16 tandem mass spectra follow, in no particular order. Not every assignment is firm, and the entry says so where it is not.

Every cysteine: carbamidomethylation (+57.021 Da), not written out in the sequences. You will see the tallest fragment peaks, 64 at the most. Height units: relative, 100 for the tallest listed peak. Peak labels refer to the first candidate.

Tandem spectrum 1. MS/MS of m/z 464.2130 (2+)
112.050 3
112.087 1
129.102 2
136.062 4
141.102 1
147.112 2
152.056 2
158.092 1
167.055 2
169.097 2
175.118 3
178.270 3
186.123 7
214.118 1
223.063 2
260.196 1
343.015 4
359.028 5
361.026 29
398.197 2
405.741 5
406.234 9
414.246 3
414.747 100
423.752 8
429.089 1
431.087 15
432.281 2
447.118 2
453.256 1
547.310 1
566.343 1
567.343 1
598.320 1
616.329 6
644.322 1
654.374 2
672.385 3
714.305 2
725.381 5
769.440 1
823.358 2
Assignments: -
ID: no peptide assigned

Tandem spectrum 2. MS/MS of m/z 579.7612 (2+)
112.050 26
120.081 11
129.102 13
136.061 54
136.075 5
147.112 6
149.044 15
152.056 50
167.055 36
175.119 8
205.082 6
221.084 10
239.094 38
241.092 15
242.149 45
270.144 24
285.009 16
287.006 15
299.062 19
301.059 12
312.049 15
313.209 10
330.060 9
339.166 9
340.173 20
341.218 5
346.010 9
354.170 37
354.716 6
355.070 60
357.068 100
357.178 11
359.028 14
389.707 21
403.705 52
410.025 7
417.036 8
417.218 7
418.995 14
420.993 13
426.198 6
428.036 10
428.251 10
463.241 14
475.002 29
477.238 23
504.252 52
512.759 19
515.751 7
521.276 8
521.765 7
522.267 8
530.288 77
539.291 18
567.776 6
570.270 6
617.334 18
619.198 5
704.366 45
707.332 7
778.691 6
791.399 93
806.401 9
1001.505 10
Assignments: y1 (175.119), y3 (417.218), y4 (504.252), y5 (617.334), y6 (704.366), y7 (791.399), b3-H3PO4 (270.144), b4-H3PO4 (357.178)
ID: S[Phospho]SLSSLSNQR, 50% / SS[Phospho]LSSLSNQR, 50%

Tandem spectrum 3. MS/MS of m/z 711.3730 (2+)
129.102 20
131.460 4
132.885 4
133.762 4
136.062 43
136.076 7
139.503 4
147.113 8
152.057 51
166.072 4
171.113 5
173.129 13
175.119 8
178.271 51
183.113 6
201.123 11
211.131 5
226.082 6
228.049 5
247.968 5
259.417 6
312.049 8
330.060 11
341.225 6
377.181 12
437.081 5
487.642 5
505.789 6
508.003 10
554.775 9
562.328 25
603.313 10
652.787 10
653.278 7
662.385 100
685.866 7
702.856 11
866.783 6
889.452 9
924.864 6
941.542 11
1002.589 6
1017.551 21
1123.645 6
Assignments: -
ID: no confident match

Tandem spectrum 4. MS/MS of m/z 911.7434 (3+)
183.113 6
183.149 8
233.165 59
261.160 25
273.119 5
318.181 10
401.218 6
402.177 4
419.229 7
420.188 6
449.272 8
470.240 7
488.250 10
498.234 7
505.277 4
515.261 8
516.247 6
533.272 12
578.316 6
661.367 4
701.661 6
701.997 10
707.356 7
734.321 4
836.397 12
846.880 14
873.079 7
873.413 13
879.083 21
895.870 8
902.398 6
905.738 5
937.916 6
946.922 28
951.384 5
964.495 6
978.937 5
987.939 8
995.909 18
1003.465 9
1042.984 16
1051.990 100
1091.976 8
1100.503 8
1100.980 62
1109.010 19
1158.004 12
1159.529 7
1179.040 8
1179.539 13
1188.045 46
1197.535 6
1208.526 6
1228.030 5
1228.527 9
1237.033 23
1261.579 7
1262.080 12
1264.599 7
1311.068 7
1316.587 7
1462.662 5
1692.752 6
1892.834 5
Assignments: y4 (449.272), y5 (578.316), y6 (707.356), y7 (836.397), y8 (964.495), y11 (1264.599), y15^2 (895.870), y17^2 (995.909), y19^2 (1100.980), y20^2 (1158.004), y21^2 (1208.526), y22^2 (1237.033), b2 (261.160), b3 (318.181), b4 (419.229), b5 (533.272), y13-H3PO4 (1462.662), y15-H3PO4 (1692.752), y15-H3PO4^2 (846.880), y16-H2O^2 (951.384), y17-H3PO4 (1892.834), y17-H3PO4^2 (946.922), y18-H3PO4^2 (1003.465), y19-H3PO4^2 (1051.990), y19-H2O^2 (1091.976), y20-H3PO4^2 (1109.010), y21-H3PO4^2 (1159.529), y22-H3PO4^2 (1188.045), y22-H2O^2 (1228.030), y22-NH3^2 (1228.527), y23-H3PO4^2 (1261.579), b4-H2O (401.218), b5-H2O (515.261), b5-NH3 (516.247), a2 (233.165), a5 (505.277), parent-H3PO4^3 (879.083), parent-H2O^3 (905.738), int. GTN (273.119), int. FGTN (420.188), y23-H3PO4^2 isotope (1262.080)
ID: LFGTNPIAETEES[Phospho]GNEKEEESSKK, 85% / LFGTNPIAET[Phospho]EESGNEKEEESSKK, 10%
Monoisotopic mass: 2732.2066 Da
Bond coverage: 12 of 23

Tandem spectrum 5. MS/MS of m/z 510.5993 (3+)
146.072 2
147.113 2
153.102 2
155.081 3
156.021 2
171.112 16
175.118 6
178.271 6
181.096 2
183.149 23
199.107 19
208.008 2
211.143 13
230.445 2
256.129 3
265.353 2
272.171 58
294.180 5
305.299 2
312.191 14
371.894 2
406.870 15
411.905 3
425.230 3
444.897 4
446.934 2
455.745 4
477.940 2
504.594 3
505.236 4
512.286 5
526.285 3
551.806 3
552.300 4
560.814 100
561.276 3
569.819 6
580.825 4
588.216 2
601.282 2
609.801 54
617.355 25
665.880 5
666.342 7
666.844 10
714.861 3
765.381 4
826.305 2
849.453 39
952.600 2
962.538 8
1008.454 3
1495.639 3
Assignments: y1 (175.118), y2 (272.171), y6 (765.381), y8 (1008.454), y9^2 (561.276), y10^2 (609.801), y10^3 (406.870), y11^2 (666.342), b2 (199.107), b3 (312.191), y8-H3PO4^2 (455.745), y9-H3PO4^2 (512.286), y10-H3PO4^2 (560.814), y10-NH3^2 (601.282), y11-H3PO4^2 (617.355), y12-H3PO4^2 (665.880), b2-H2O (181.096), b3-H2O (294.180), b11-H3PO4^2 (580.825), a2 (171.112), parent-H3PO4^3 (477.940), parent-H2O^3 (504.594), int. PL-CO (183.149), int. PL (211.143), y11^2 isotope (666.844)
ID: TPLPIENVRAS[Phospho]PR, 99%
Monoisotopic mass: 1528.7763 Da
Bond coverage: 7 of 12

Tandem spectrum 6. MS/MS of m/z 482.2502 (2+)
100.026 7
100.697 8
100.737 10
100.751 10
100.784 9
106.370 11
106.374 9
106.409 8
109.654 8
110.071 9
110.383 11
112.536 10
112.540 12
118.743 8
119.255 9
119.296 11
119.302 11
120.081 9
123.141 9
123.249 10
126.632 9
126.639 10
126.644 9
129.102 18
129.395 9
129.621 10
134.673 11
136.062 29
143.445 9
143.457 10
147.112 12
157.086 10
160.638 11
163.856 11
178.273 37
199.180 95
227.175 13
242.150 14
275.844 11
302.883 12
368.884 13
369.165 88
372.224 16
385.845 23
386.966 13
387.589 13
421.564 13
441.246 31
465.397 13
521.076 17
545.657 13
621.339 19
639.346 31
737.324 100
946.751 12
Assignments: y1 (147.112), y3 (372.224), y6 (737.324), y6^2 (369.165), b2 (227.175), y1-H2O (129.102), y4-H3PO4 (441.246), y6-H3PO4 (639.346), a2 (199.180)
ID: LIPTS[Phospho]PQK, 98%
Monoisotopic mass: 962.4838 Da
Bond coverage: 3 of 7

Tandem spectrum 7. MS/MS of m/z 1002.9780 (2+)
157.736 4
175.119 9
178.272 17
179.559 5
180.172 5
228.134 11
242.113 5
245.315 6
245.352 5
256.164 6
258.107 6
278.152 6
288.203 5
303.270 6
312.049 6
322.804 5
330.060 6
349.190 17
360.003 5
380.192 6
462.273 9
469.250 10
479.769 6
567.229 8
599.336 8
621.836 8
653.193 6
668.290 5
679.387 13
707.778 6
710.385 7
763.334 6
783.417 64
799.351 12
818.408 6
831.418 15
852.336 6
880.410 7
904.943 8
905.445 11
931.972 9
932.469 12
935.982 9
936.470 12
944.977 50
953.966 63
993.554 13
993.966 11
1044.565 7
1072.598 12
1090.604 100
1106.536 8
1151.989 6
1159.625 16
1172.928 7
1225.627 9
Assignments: y2 (278.152), y3 (349.190), y4 (462.273), y5 (599.336), y7 (783.417), y9 (993.554), y10 (1090.604), b2 (228.134), y10-H2O (1072.598), y11-H3PO4 (1159.625), y17-H2O^2 (880.410), b15-H2O^2 (763.334), parent-H2O^2 (993.966)
ID: LNTSGSSTS[Phospho]PPLPSHLAMK, 90%
Monoisotopic mass: 2003.9387 Da
Bond coverage: 8 of 18

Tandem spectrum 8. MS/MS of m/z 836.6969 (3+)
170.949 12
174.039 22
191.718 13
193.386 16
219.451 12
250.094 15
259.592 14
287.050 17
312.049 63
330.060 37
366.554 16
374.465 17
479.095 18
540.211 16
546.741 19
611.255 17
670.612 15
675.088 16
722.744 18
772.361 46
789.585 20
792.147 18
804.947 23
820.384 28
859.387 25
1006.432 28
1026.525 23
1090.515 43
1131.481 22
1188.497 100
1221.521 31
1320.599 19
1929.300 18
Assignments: -
ID: no reliable match

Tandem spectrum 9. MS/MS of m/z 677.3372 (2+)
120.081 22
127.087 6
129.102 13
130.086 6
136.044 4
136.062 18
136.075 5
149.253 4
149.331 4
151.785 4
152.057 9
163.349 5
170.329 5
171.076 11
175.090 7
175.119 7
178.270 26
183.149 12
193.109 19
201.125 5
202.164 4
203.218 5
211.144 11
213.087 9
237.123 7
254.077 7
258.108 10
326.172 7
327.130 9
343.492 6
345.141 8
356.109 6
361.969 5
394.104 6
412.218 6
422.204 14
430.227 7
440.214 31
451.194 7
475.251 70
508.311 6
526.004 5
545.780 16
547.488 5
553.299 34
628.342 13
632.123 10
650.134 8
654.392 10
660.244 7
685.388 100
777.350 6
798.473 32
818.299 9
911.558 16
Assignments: y5 (475.251), y7 (685.388), y8 (798.473), y9 (911.558), y1-H2O (129.102), y1-NH3 (130.086), b2-H3PO4 (171.076), b3-H3PO4 (258.108), b4-H3PO4 (345.141), parent-H3PO4^2 (628.342)
ID: S[Phospho]TSSLLPLPGSSK, 55% / ST[Phospho]SSLLPLPGSSK, 30% / STS[Phospho]SLLPLPGSSK, 10% / STSS[Phospho]LLPLPGSSK, 5%

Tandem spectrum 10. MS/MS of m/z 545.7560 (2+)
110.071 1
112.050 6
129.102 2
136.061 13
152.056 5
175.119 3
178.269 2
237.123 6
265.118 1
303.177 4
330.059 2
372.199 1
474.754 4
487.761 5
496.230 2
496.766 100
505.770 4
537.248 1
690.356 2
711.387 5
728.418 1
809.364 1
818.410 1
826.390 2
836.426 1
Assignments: y1 (175.119), y2 (303.177), y6 (826.390), b2 (265.118), y3-H3PO4 (372.199), y6-H3PO4 (728.418), y6-NH3 (809.364), b6-H3PO4 (690.356), b7-H3PO4 (818.410), a2 (237.123), parent-H3PO4^2 (496.766), parent-NH3^2 (537.248)
ID: TYSLRS[Phospho]QR, 90% / TYS[Phospho]LRSQR, 5%
Monoisotopic mass: 1089.4968 Da
Bond coverage: 3 of 7

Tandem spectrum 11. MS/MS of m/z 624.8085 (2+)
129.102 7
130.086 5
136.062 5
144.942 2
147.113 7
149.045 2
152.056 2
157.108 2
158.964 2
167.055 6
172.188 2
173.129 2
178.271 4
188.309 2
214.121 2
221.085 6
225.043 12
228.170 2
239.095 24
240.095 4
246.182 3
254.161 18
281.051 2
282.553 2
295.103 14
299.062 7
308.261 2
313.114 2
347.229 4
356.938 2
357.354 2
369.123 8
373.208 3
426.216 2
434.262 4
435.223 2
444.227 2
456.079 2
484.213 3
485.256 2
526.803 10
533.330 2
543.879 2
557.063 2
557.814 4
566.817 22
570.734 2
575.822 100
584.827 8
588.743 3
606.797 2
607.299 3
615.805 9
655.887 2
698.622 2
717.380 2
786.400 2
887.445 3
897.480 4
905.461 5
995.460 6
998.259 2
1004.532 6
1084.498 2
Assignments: y1 (147.113), y2 (246.182), y3 (347.229), y4 (434.262), y5 (533.330), y9 (995.460), b2 (254.161), y1-H2O (129.102), y1-NH3 (130.086), y2-H2O (228.170), y9-H3PO4 (897.480), b3-H2O (373.208), b7-H3PO4 (717.380), b9-H3PO4 (905.461), b10-H3PO4 (1004.532), b10-H2O (1084.498), parent-H3PO4^2 (575.822), parent-H2O^2 (615.805)
ID: RPHAS[Phospho]SVSTVK, 55% / RPHASS[Phospho]VSTVK, 40%

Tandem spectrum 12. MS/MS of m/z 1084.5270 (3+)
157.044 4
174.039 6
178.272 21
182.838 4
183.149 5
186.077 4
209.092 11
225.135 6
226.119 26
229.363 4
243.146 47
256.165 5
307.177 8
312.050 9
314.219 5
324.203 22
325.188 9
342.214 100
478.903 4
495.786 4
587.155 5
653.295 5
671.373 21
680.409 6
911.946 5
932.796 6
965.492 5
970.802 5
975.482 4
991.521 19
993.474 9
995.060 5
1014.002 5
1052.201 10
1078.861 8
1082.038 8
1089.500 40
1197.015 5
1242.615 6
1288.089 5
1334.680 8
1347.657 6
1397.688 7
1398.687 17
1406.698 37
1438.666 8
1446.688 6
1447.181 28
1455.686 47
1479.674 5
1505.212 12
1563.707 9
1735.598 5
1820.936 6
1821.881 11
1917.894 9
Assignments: -
ID: no confident match

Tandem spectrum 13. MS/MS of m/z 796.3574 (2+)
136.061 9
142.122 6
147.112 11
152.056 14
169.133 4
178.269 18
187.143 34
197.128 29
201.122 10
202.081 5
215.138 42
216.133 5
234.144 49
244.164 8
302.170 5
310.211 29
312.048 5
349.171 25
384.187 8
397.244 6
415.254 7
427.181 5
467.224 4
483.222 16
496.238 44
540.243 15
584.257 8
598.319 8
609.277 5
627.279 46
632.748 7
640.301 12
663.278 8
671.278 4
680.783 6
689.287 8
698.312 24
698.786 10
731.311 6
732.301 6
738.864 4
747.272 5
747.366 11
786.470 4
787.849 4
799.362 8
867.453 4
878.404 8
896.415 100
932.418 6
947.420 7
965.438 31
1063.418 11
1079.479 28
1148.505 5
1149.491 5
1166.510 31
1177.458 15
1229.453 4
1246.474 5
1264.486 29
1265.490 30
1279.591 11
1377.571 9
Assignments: y1 (147.112), y2 (234.144), y3 (349.171), y4 (496.238), y5 (627.279), y6 (698.312), y7 (799.362), y8 (896.415), y9 (1063.418), y10 (1177.458), y11 (1264.486), y11^2 (632.748), y12 (1377.571), y12^2 (689.287), b2 (215.138), b4 (415.254), b9 (965.438), y2-H2O (216.133), y8-H2O (878.404), y9-H3PO4^2 (483.222), y10-H3PO4^2 (540.243), y11-H3PO4 (1166.510), y11-H2O (1246.474), y12-H3PO4 (1279.591), y12-H3PO4^2 (640.301), b2-H2O (197.128), b3-H2O (310.211), b4-H2O (397.244), b6-H3PO4 (598.319), b9-H3PO4 (867.453), b9-H2O (947.420), a2 (187.143), parent-H3PO4^2 (747.366), int. LS (201.122), int. SN (202.081), int. TLS (302.170), int. PTAMFD (663.278), y11 isotope (1265.490)
ID: LTLSNS[Phospho]PTAMFDSK, 99%
Monoisotopic mass: 1590.7001 Da
Bond coverage: 12 of 13

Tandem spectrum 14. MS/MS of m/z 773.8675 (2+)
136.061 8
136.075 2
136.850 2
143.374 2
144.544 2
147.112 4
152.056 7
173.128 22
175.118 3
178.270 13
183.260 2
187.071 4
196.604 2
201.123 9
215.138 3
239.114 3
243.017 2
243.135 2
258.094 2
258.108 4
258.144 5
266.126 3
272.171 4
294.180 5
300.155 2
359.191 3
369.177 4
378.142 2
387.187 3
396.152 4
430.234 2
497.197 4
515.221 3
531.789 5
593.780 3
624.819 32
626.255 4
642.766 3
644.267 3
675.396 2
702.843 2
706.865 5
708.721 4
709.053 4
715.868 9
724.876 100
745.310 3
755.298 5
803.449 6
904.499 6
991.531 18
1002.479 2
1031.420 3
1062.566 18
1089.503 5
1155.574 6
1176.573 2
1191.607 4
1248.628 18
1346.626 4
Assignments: y1 (147.112), y2 (294.180), y8 (1002.479), y9 (1089.503), b2 (201.123), b3 (258.144), b4 (387.187), y7-H3PO4 (803.449), y8-H3PO4 (904.499), y9-H3PO4 (991.531), y10-H3PO4 (1062.566), y10-H3PO4^2 (531.789), y11-H3PO4 (1191.607), y12-H3PO4 (1248.628), y12-H3PO4^2 (624.819), b4-H2O (369.177), b12-H3PO4 (1155.574), a2 (173.128), a4 (359.191), parent-H3PO4^2 (724.876), int. GE (187.071), int. GEA (258.108), int. IGE (300.155)
ID: SIGEASTGNRLS[Phospho]FK, 95%
Monoisotopic mass: 1545.7188 Da
Bond coverage: 7 of 13

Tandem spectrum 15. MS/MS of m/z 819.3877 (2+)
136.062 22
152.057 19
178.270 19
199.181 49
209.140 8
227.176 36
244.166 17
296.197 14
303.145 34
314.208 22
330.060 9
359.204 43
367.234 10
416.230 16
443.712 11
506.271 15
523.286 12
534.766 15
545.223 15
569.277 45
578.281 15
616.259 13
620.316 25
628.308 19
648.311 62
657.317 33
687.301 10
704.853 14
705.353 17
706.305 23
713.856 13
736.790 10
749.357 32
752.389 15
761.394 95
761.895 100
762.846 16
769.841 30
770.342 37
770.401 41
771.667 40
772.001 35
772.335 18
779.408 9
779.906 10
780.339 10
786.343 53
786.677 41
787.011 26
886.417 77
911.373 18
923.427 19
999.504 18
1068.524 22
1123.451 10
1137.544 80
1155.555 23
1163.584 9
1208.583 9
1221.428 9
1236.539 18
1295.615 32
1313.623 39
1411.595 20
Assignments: y3 (359.204), y4 (506.271), y5 (620.316), y6 (749.357), y7 (886.417), y7^2 (443.712), y8 (999.504), y12 (1411.595), y12^2 (706.305), y13^2 (762.846), b2 (227.176), b3 (314.208), y9-H3PO4 (1068.524), y9-H3PO4^2 (534.766), y10-H3PO4 (1155.555), y10-H3PO4^2 (578.281), y12-H3PO4 (1313.623), y12-H3PO4^2 (657.317), y13-H3PO4^2 (713.856), b3-H2O (296.197), b4-H2O (367.234), a2 (199.181), parent-H3PO4^2 (770.401)
ID: ILSASS[Phospho]IHENFPSR, 95%
Monoisotopic mass: 1636.7610 Da
Bond coverage: 9 of 13

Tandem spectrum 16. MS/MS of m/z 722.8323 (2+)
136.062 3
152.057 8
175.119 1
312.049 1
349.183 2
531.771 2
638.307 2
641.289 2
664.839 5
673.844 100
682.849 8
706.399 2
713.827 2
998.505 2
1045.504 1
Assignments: -
ID: no peptide assigned

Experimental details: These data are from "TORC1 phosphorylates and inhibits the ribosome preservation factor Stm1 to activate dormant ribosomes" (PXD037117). Species listed for the study: Saccharomyces cerevisiae and Homo sapiens. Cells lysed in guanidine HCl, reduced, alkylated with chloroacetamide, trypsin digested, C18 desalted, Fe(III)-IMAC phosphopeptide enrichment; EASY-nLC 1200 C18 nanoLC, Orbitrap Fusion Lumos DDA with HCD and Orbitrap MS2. The mass spectrometer used for acquisition was Orbitrap Fusion Lumos.